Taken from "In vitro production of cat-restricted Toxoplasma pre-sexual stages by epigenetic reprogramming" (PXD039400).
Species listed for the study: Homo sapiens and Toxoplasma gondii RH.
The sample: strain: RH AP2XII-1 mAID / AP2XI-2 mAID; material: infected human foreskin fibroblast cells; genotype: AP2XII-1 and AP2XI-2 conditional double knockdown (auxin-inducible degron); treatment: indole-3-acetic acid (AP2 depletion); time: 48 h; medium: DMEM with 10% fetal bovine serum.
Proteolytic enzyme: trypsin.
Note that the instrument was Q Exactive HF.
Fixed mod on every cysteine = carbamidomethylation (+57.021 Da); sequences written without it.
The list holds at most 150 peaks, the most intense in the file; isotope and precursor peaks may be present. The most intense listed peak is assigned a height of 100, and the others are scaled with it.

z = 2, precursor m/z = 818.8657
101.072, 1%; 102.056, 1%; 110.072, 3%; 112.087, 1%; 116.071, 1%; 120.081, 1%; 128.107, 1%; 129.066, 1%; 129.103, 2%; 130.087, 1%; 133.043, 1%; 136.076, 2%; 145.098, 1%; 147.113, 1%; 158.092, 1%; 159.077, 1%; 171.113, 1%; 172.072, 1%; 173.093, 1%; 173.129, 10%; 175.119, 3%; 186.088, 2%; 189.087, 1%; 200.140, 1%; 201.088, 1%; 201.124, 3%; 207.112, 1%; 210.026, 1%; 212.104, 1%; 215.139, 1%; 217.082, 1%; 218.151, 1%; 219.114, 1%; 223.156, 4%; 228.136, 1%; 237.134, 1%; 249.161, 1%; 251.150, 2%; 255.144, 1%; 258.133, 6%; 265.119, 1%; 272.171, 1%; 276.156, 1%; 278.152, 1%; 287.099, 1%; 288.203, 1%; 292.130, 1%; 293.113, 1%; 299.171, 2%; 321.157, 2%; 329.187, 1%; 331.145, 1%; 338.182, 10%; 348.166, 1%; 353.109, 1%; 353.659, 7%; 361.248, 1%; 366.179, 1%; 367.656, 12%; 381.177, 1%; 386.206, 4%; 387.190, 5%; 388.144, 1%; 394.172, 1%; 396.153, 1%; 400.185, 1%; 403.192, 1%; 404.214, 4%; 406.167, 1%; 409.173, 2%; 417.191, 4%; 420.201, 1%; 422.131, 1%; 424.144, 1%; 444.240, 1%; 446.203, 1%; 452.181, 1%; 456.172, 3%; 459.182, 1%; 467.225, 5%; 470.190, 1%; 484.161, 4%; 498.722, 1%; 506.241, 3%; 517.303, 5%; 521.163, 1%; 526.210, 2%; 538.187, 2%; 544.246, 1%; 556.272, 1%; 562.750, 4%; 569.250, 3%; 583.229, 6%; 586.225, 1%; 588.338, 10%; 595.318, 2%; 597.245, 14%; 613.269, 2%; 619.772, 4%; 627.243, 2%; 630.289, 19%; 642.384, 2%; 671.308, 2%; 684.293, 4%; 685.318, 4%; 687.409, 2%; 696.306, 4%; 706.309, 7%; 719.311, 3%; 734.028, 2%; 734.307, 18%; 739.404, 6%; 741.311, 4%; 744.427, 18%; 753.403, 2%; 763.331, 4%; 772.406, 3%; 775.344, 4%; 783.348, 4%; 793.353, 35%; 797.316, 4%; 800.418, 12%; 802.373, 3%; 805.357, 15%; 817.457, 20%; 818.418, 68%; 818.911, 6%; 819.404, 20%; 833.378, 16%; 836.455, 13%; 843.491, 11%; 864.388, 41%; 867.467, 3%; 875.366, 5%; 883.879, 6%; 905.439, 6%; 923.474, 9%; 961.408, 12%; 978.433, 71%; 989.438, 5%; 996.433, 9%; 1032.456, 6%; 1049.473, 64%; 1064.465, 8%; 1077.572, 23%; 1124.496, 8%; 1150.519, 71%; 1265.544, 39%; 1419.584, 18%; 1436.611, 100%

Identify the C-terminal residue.
Arginine [R].

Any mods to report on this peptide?
The answer is no.

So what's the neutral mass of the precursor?
The m/z less the proton mass (1.00728), all multiplied by 2, is 1635.717 Da.

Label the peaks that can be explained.
* 175.12 = y1
* 338.18 = y2
* 467.23 = y3
* 630.29 = y4
* 793.35 = y5
* 864.39 = y6
* 978.43 = y7
* 1049.47 = y8
* 1150.52 = y9
* 1265.54 = y10
* 1436.61 = y12
* 775.34 = y13++
* 201.12 = b2
* 158.09 = y1-NH3
* 321.16 = y2-NH3
* 961.41 = y7-NH3
* 1419.58 = y12-NH3
* 470.19 = b5-NH3
* 989.44 = b10-H2O
* 173.13 = a2
* 145.10 = TA-CO internal
* 171.11 = IG internal
* 172.07 = GN internal
* 173.09 = TA internal
* 186.09 = AN internal
* 189.09 = DT-CO internal
* 217.08 = DT internal
* 265.12 = YE-CO internal
* 287.10 = GND internal
* 293.11 = YE internal
* 388.14 = GNDT internal
* 400.19 = IGND internal
* 102.06 = imm E
* 112.09 = imm R-NH3
* 136.08 = imm Y

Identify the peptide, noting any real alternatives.
* SIGNDTANAYYEYR (confidence 99%)
Apparently also in the isolation window: HIDCAHVYQNENEVGVAIQEK (3+), giving y1 147.11, b2 251.15, y2 276.16, b3 366.18, y3 404.21, y4 517.30, b4 526.21, y5 588.34, b5 597.25, y6 687.41, b6 734.31, y7 744.43, b7 833.38, y8 843.49, b8 996.43, b9 1124.50